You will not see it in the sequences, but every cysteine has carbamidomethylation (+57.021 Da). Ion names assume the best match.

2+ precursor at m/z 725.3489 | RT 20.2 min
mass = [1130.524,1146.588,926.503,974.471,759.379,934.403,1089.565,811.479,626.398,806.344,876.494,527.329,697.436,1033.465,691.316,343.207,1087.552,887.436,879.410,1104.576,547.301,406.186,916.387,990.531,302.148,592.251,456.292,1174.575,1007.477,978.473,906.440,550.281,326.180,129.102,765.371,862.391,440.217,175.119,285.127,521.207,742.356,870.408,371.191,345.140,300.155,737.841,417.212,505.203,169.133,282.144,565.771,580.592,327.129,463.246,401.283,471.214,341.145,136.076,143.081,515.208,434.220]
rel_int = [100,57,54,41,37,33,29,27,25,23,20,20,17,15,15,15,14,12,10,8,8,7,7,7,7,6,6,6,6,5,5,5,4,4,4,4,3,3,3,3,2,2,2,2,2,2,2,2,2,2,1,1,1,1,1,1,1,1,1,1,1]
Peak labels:
mz,ion
175.119,y1
341.145,internal QPD
345.140,b4-H2O
371.191,y6-H2O 2+
434.220,y3
547.301,y4
691.316,b7
742.356,y6-NH3
759.379,y6
870.408,y7-NH3
887.436,y7
974.471,y8
1087.552,y9
1174.575,y10
Suggested sequence: TSSSLSQPDLQMR
Confidence: 0.90
Alternatives: none found
Precursor mass error: -6.7 ppm
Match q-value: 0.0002
Protein match: Fatty acid photodecarboxylase, chloroplastic (FAP, A8JHB7)
Protein positions: 400-412
Taxon: Chlamydomonas reinhardtii
Looks chimeric with: GGSTGYDNAVALPAR, 2+, precursor 724.86. Ions: y3 343.207, y4 456.292, y5 527.329, y6 626.398, y7 697.436, y8 811.479, y9 926.503, y10 1089.565, y11 1146.588

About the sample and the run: Sample origin: Chlamydomonas reinhardtii. Conditions of this sample: material: cells, membrane-enriched pellet; treatment: UV-B; time: 16 h; medium: High Salt Medium. Digested with trypsin. The instrument used was Q Exactive HF.